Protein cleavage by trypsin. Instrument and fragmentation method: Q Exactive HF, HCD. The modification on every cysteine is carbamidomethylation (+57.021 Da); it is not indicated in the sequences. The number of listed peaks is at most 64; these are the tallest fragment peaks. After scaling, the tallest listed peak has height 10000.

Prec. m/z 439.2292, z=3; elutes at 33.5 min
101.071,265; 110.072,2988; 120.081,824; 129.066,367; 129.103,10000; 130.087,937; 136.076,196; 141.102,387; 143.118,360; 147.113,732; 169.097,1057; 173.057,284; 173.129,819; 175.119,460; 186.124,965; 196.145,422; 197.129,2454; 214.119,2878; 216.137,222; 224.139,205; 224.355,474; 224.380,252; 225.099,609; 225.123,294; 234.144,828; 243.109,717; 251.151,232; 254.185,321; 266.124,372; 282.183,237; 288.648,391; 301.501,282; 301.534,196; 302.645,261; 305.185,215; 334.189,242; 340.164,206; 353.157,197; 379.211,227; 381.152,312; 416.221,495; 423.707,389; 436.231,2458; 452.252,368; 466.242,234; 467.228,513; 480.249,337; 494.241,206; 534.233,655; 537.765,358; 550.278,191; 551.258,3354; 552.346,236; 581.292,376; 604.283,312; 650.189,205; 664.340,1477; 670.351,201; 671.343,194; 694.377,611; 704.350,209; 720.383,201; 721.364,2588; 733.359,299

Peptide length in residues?
Residues: 12.

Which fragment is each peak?
147.113 [y1 +K] | 234.144 [y2 +S] | 305.185 [y3 +A] | 452.252 [y4 +F] | 581.292 [y5 +E] | 694.377 [y6 +I] | 416.221 [y7++ +H] | 480.249 [y9++ +GA] | 537.765 [y10++ +D] | 129.103 [y1-H2O] | 130.087 [y1-NH3] | 216.137 [y2-H2O] | 224.139 [b2-H2O] | 225.123 [b2-NH3] | 467.228 [b5-H2O] | 604.283 [b6-H2O] | 302.645 [b6-H2O++] | 423.707 [b8-H2O++] | 101.071 [a1] | 266.124 [internal GAH] | 379.211 [internal GAHI] | 381.152 [internal DGAH] | 110.072 [Imm-H] | 120.081 [Imm-F]

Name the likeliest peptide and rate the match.
QLDGAHIEFASK
Conf.: very strong

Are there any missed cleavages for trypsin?
Missed cleavages: none.

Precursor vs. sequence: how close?
A theoretical m/z of 439.2262 puts the error at +6.8 ppm.

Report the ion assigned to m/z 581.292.
m/z 581.292 is assigned as y5, that is, the last 5 residues (EFASK), charge 1+.

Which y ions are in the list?
y1, y2, y3, y4, y5, y6, y7, y9 and y10.